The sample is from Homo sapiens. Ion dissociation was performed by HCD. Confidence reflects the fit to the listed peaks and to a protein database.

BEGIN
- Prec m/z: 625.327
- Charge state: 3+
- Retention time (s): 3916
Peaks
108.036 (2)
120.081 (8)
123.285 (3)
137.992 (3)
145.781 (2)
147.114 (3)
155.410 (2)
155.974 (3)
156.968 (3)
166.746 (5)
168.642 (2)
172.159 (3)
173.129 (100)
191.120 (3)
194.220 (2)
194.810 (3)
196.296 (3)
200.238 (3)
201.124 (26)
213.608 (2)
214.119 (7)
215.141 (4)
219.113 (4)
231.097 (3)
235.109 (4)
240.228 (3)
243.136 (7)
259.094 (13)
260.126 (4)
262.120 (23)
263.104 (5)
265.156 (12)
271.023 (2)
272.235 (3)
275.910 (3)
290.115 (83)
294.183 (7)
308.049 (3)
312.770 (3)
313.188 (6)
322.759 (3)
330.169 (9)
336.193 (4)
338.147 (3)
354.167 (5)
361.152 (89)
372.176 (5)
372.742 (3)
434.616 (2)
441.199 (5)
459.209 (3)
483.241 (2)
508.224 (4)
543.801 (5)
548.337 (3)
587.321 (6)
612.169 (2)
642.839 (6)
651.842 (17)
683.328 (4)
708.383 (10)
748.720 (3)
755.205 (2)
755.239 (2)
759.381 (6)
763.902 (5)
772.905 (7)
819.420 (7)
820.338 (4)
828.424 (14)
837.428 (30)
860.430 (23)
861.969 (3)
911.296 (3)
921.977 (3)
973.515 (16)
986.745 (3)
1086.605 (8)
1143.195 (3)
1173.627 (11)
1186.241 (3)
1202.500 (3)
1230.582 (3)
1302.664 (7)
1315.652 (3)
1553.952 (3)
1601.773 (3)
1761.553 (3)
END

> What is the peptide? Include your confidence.
  SIEEIQ(+0.98)SLITAHEQFK (prob. 99%)

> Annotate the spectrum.
147.114  y_1
294.183  y_2
759.381  y_6
860.430  y_7
973.515  y_8
1086.605  y_9
543.801  y_9^2
1173.627  y_10
587.321  y_10^2
1302.664  y_11
651.842  y_11^2
708.383  y_12^2
772.905  y_13^2
837.428  y_14^2
201.124  b_2
330.169  b_3
459.209  b_4
642.839  y_11-H2O^2
763.902  y_13-H2O^2
828.424  y_14-H2O^2
441.199  b_4-H2O
683.328  b_6-H2O
173.129  a_2
215.141  int IT
231.097  int EE-CO
243.136  int IE
259.094  int EE
338.147  int AHE
354.167  int IEE-H2O
372.176  int IEE
120.081  F immonium